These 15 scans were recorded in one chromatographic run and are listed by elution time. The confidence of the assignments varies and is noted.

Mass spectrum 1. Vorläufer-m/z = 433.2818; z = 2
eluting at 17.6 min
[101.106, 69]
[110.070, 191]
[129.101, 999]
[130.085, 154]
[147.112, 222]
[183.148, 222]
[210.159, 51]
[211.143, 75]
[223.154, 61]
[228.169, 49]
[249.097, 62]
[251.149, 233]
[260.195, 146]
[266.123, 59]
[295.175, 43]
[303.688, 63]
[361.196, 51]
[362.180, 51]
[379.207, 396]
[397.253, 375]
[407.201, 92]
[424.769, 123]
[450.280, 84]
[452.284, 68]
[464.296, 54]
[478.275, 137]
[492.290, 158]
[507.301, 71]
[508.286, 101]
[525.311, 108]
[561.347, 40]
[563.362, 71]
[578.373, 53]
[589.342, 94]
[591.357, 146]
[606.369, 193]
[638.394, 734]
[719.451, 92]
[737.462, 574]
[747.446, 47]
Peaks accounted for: 147.112 -> y1 | 260.195 -> y2 | 397.253 -> y3 | 525.311 -> y4 | 638.394 -> y5 | 737.462 -> y6 | 228.169 -> b2 | 606.369 -> b5 | 303.688 -> b5++ | 719.451 -> b6 | 129.101 -> y1-H2O | 130.085 -> y1-NH3 | 507.301 -> y4-H2O | 508.286 -> y4-NH3 | 210.159 -> b2-H2O | 211.143 -> b2-NH3 | 452.284 -> b4-NH3 | 589.342 -> b5-NH3 | 295.175 -> b5-NH3++ | 101.106 -> a1 | 578.373 -> a5 | 424.769 -> precursor-NH3++ | 223.154 -> int(HL-CO) | 251.149 -> int(HL) | 266.123 -> int(QH) | 379.207 -> int(LQH) | 478.275 -> int(VLQH) | 492.290 -> int(LQHL) | 110.070 -> immonium H
Peptide matches:
  KVLQHLK: 0.99

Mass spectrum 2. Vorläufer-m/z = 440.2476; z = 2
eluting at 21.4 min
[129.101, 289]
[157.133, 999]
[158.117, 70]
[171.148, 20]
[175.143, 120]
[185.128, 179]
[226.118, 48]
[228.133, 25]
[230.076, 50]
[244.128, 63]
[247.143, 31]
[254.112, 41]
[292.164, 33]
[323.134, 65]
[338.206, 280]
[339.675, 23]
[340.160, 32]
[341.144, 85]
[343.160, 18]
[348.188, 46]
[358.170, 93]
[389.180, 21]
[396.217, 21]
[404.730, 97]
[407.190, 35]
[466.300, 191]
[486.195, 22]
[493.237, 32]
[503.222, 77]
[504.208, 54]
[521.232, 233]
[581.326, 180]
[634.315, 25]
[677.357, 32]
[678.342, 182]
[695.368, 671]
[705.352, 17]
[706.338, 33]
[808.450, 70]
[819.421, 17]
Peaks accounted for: nothing assigned
Peptide matches: not identified

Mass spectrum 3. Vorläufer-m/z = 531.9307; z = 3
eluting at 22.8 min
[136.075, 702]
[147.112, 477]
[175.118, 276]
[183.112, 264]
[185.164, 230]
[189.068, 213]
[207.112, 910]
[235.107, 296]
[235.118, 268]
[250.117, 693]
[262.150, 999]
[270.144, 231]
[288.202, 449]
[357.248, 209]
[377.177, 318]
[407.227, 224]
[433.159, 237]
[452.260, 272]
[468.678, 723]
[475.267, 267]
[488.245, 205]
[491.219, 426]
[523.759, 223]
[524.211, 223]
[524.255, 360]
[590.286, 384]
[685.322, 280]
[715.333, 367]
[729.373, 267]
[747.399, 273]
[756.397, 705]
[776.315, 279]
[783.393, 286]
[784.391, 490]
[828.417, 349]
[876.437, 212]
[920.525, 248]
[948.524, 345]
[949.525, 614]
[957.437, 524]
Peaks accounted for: 175.118 -> y1 | 262.150 -> y2 | 377.177 -> y3 | 491.219 -> y4 | 590.286 -> y5 | 747.399 -> b7 | 876.437 -> b8 | 136.075 -> immonium Y
Peptide matches:
  IKGDVYAEQVNN[Deamidated]SR: 0.98

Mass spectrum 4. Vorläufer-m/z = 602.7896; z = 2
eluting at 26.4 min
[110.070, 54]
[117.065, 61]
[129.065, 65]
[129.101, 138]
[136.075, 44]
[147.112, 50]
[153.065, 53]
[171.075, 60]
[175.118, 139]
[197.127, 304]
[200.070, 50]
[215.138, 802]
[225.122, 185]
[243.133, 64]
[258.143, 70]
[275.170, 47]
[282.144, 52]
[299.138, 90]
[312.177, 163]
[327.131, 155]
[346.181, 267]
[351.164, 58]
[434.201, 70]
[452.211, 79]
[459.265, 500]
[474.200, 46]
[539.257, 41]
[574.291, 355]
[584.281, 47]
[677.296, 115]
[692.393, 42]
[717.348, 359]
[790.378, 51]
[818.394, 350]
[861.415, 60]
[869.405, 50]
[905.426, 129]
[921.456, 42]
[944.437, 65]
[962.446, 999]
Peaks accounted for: 175.118 -> y1 | 346.181 -> y3 | 459.265 -> y4 | 574.291 -> y5 | 717.348 -> y6 | 818.394 -> y7 | 905.426 -> y8 | 962.446 -> y9 | 243.133 -> b2 | 944.437 -> y9-H2O | 225.122 -> b2-H2O | 282.144 -> b3-H2O | 215.138 -> a2 | 258.143 -> int(IGS)
Peptide matches:
  EIGSTE[Methyl]DLGNR: 0.90

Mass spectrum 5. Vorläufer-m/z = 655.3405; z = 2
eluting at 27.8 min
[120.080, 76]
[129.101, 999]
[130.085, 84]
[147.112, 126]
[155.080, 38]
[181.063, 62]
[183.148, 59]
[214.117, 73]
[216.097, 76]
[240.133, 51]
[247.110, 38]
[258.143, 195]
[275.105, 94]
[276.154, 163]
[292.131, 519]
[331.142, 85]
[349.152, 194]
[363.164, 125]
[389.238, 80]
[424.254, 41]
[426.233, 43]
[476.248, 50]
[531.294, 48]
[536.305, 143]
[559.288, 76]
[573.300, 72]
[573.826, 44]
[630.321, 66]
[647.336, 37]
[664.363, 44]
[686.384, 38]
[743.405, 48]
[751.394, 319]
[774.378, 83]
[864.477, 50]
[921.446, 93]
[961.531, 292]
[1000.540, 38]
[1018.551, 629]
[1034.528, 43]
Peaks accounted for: 147.112 -> y1 | 276.154 -> y2 | 389.238 -> y3 | 536.305 -> y4 | 664.363 -> y5 | 751.394 -> y6 | 864.477 -> y7 | 961.531 -> y8 | 1018.551 -> y9 | 573.826 -> y10++ | 292.131 -> b2 | 349.152 -> b3 | 559.288 -> b5 | 774.378 -> b7 | 921.446 -> b8 | 1034.528 -> b9 | 129.101 -> y1-H2O | 130.085 -> y1-NH3 | 258.143 -> y2-H2O | 647.336 -> y5-NH3 | 1000.540 -> y9-H2O | 275.105 -> b2-NH3 | 331.142 -> b3-H2O | 531.294 -> a5 | 155.080 -> int(GP) | 216.097 -> int(SQ) | 363.164 -> int(SQF) | 426.233 -> int(PISQ) | 476.248 -> int(ISQF) | 573.300 -> int(PISQF) | 686.384 -> int(PISQFI) | 120.080 -> immonium F
Peptide matches:
  M[Dioxidation]KGPISQFIEK: 0.90

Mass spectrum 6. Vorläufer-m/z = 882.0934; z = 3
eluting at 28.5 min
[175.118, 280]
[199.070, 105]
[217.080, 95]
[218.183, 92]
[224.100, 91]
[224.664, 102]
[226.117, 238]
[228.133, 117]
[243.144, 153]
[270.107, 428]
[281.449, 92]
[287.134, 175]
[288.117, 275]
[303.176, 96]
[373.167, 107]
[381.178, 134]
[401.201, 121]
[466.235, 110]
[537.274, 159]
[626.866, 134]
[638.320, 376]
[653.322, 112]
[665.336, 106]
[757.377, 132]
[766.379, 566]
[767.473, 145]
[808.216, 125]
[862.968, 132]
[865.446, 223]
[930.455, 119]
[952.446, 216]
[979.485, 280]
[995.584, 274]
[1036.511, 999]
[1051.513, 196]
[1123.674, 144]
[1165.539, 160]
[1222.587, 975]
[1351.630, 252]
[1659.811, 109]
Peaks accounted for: 175.118 -> y1 | 303.176 -> y2 | 466.235 -> y3 | 537.274 -> y4 | 638.320 -> y5 | 766.379 -> y6 | 865.446 -> y7 | 979.485 -> y8 | 1036.511 -> y9 | 1222.587 -> y10 | 1351.630 -> y11 | 217.080 -> b2 | 288.117 -> b3 | 401.201 -> b4 | 952.446 -> b9 | 1051.513 -> b10 | 199.070 -> b2-H2O | 270.107 -> b3-H2O | 228.133 -> int(VQ) | 243.144 -> int(NK) | 287.134 -> int(SQA)
Peptide matches:
  N[Deamidated]TALQHSQAVNKEWGNVQTAYQR: 0.98

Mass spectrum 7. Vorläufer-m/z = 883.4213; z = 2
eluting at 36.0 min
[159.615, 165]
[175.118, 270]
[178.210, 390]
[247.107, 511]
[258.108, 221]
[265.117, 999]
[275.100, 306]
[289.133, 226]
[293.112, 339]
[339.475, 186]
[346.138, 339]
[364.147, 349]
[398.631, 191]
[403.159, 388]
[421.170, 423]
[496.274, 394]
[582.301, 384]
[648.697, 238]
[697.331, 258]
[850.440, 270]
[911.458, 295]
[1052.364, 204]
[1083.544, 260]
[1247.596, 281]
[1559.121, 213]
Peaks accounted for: 582.301 -> y4 | 697.331 -> y5 | 911.458 -> y7 | 1083.544 -> y9 | 293.112 -> b2 | 364.147 -> b3 | 421.170 -> b4 | 275.100 -> b2-H2O | 346.138 -> b3-H2O | 403.159 -> b4-H2O | 265.117 -> a2 | 289.133 -> int(C[Carbamidomethyl]K)
Peptide matches:
  [Acetyl]-SYAGVYTATIDFC[Carbamidomethyl]KK: 0.85

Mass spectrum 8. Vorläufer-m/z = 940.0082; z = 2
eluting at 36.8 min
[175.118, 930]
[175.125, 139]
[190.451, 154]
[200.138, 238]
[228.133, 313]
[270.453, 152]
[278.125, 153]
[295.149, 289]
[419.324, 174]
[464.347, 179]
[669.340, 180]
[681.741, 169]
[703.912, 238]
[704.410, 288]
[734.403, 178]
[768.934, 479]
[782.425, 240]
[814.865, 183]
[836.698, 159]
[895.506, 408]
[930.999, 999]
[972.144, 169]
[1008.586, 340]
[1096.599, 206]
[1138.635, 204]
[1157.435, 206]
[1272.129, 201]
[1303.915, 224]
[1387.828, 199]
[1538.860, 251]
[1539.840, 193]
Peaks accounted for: 175.118 -> y1 | 669.340 -> y6 | 782.425 -> y7 | 895.506 -> y8 | 1008.586 -> y9 | 703.912 -> y12++ | 228.133 -> b2 | 1096.599 -> b9 | 295.149 -> y2-NH3 | 200.138 -> a2 | 930.999 -> precursor-NH3++ | 704.410 -> y12++ M+1
Peptide matches:
  NLDEIREILLSNGVHR via the M+1 peak: 0.99

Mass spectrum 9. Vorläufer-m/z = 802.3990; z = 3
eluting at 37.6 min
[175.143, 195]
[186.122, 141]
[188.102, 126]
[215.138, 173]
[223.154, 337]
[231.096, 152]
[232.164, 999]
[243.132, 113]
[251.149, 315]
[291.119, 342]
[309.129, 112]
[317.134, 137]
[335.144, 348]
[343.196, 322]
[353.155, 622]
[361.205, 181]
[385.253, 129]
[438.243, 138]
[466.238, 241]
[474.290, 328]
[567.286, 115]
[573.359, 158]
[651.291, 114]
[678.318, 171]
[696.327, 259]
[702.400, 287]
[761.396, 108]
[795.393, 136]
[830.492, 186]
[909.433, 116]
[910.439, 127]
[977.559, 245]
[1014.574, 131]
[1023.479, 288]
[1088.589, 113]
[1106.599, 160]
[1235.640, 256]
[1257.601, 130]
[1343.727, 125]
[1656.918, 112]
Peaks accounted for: nothing assigned
Peptide matches: no confident match

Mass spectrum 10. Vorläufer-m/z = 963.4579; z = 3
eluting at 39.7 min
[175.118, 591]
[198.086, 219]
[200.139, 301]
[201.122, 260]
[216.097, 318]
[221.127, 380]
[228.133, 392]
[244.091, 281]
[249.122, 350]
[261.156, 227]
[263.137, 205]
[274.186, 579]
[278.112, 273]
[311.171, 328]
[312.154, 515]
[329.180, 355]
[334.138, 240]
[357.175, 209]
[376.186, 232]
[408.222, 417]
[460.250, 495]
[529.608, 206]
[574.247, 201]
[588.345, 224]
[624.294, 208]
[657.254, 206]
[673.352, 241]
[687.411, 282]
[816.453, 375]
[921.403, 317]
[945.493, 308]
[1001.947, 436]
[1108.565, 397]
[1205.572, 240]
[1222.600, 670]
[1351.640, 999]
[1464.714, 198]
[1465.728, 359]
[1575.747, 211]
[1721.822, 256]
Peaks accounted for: 175.118 -> y1 | 274.186 -> y2 | 460.250 -> y4 | 588.345 -> y5 | 687.411 -> y6 | 816.453 -> y7 | 945.493 -> y8 | 1108.565 -> y9 | 1222.600 -> y10 | 1351.640 -> y11 | 1464.714 -> y12 | 1721.822 -> y14 | 216.097 -> b2 | 329.180 -> b3 | 1205.572 -> y10-NH3 | 1575.747 -> y13-NH3 | 198.086 -> b2-H2O | 311.171 -> b3-H2O | 312.154 -> b3-NH3 | 574.247 -> b5-NH3 | 921.403 -> b8-H2O | 200.139 -> int(NI-CO) | 201.122 -> int(SL) | 228.133 -> int(NI) | 244.091 -> int(NE) | 261.156 -> int(LF) | 278.112 -> int(YN) | 334.138 -> int(FDA) | 357.175 -> int(INE) | 376.186 -> int(LFD) | 1465.728 -> y12 M+1
Peptide matches:
  QSLFDAYNINEQIENYEEVKGEVR via the M+1 peak: 0.99

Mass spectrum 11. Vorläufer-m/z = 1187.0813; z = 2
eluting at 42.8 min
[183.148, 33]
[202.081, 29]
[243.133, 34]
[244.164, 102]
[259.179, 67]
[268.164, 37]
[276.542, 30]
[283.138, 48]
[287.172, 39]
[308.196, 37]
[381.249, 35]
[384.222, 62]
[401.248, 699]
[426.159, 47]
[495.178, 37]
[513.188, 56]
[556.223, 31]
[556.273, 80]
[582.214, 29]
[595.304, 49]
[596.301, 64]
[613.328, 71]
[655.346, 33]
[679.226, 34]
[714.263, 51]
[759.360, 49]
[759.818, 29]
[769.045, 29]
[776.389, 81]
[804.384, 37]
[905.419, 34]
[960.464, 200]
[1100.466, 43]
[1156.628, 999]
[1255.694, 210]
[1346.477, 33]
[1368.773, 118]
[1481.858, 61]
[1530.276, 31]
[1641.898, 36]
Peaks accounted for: 401.248 -> y3 | 613.328 -> y5 | 776.389 -> y6 | 1156.628 -> y10 | 1255.694 -> y11 | 1368.773 -> y12 | 1481.858 -> y13 | 1641.898 -> y14 | 287.172 -> y2-NH3 | 384.222 -> y3-NH3 | 596.301 -> y5-NH3 | 759.360 -> y6-NH3 | 426.159 -> b5-NH3 | 513.188 -> b6-NH3 | 714.263 -> b8-H2O | 1100.466 -> b11-H2O | 202.081 -> int(GGS) | 268.164 -> int(PVA) | 381.249 -> int(PVAI)
Peptide matches:
  QAEGGSSDC[Carbamidomethyl]LLVPVAIYPDPTR[Dimethyl]: 0.40

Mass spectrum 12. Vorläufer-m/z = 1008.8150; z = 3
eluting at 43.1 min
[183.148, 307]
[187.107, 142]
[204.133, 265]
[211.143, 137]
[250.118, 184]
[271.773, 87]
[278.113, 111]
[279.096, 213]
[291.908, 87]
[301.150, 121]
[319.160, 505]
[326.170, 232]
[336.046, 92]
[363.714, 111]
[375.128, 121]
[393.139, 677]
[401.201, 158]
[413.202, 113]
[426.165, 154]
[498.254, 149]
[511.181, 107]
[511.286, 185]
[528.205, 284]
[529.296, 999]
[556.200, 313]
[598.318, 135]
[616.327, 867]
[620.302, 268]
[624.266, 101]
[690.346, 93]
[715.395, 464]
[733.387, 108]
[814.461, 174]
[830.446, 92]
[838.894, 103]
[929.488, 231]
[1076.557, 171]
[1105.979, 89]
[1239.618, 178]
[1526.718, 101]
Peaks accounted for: 204.133 -> y2 | 319.160 -> y3 | 529.296 -> y5 | 616.327 -> y6 | 715.395 -> y7 | 814.461 -> y8 | 929.488 -> y9 | 1076.557 -> y10 | 1239.618 -> y11 | 1526.718 -> y14 | 279.096 -> b2 | 393.139 -> b3 | 556.200 -> b4 | 187.107 -> y2-NH3 | 301.150 -> y3-H2O | 511.286 -> y5-H2O | 598.318 -> y6-H2O | 375.128 -> b3-H2O | 528.205 -> a4 | 183.148 -> int(PI-CO) | 211.143 -> int(PI) | 250.118 -> int(NY-CO) | 278.113 -> int(NY) | 326.170 -> int(PID) | 401.201 -> int(ITGE) | 413.202 -> int(SPID) | 426.165 -> int(YFD) | 498.254 -> int(PITGE)
Peptide matches:
  YDNYIN[Deamidated]GKFTAPITGEYFDVVSPIDGK: 0.90

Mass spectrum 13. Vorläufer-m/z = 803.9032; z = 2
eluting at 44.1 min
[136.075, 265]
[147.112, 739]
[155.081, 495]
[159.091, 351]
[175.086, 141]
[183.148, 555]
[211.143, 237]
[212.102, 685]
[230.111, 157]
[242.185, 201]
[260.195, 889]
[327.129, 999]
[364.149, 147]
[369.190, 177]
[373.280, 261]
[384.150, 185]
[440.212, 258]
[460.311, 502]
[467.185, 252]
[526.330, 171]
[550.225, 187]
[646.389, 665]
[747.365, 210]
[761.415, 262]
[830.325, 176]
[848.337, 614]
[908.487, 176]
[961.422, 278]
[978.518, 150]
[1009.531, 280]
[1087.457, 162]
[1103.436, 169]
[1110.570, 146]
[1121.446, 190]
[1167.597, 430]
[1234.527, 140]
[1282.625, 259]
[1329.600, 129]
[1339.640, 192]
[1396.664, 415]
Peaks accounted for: 147.112 -> y1 | 260.195 -> y2 | 373.280 -> y3 | 460.311 -> y4 | 646.389 -> y5 | 761.415 -> y6 | 908.487 -> y7 | 1009.531 -> y8 | 1110.570 -> y9 | 1167.597 -> y10 | 1282.625 -> y11 | 1339.640 -> y12 | 1396.664 -> y13 | 747.365 -> y14++ | 211.143 -> b2 | 440.212 -> b5 | 961.422 -> b10 | 1234.527 -> b12 | 242.185 -> y2-H2O | 1329.600 -> b13-H2O | 183.148 -> a2 | 155.081 -> int(PG) | 212.102 -> int(PGG) | 327.129 -> int(PGGN[Deamidated]) | 364.149 -> int(TFD) | 384.150 -> int(PGGN[Deamidated]G) | 550.225 -> int(TFDW) | 159.091 -> immonium W
Peptide matches:
  LPGGN[Deamidated]GTTFDWSILK: 0.99

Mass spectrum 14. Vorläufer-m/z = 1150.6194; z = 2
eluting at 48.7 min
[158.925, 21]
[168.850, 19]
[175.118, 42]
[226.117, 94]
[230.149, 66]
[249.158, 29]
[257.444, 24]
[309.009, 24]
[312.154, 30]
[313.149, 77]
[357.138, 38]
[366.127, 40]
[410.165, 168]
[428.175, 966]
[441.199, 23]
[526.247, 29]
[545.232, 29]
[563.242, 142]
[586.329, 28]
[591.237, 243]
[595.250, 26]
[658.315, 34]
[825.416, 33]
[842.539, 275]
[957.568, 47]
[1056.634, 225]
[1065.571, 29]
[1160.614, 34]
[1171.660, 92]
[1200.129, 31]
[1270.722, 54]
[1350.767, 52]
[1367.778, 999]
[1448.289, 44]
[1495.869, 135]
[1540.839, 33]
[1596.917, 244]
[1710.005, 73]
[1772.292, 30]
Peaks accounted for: 175.118 -> y1 | 842.539 -> y7 | 957.568 -> y8 | 1056.634 -> y9 | 1171.660 -> y10 | 586.329 -> y10++ | 1270.722 -> y11 | 1367.778 -> y12 | 1495.869 -> y13 | 1596.917 -> y14 | 1710.005 -> y15 | 226.117 -> b3 | 313.149 -> b4 | 428.175 -> b5 | 591.237 -> b6 | 410.165 -> b5-H2O | 563.242 -> a6 | 230.149 -> int(TK) | 312.154 -> int(PVD) | 366.127 -> int(SDY) | 526.247 -> int(PVDVD)
Peptide matches:
  [Delta:H(2)C(2)]-AGASDYITKPVDVDQLLSLLR: 0.90

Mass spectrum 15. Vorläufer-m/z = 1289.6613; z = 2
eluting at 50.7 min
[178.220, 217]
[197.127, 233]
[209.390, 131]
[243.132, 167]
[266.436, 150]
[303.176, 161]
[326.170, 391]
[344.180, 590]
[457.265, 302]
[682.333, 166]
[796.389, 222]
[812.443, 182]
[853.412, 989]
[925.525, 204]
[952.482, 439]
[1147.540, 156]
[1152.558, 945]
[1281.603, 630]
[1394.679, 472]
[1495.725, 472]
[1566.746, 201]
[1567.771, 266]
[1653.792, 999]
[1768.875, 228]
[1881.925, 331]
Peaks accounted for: 303.176 -> y2 | 796.389 -> y7 | 853.412 -> y8 | 952.482 -> y9 | 1152.558 -> y11 | 1281.603 -> y12 | 1394.679 -> y13 | 1495.725 -> y14 | 1566.746 -> y15 | 1653.792 -> y16 | 344.180 -> b3 | 457.265 -> b4 | 812.443 -> b7 | 925.525 -> b8 | 197.127 -> b2-H2O | 326.170 -> b3-H2O | 243.132 -> int(EL)
Peptide matches:
  LTELLQNLSATLEGE[Methyl]VGGAYTTQR: 0.85

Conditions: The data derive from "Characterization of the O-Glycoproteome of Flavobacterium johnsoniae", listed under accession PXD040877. Sample organism: Flavobacterium johnsoniae UW101. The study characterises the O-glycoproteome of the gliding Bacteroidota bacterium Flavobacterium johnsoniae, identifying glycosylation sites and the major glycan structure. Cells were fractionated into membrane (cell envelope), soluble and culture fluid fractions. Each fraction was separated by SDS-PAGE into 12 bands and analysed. Cells fractionated into membrane, soluble and culture fluid; SDS-PAGE, 12 gel bands excised, in-gel trypsin digestion; label-free LC-MS/MS on Orbitrap Fusion Lumos. Sample details: strain: UW101; material: soluble fraction; extract: SDS-PAGE gel bands, trypsin digest. The peptides come from proteins digested with trypsin. The spectra were recorded on Orbitrap Fusion Lumos.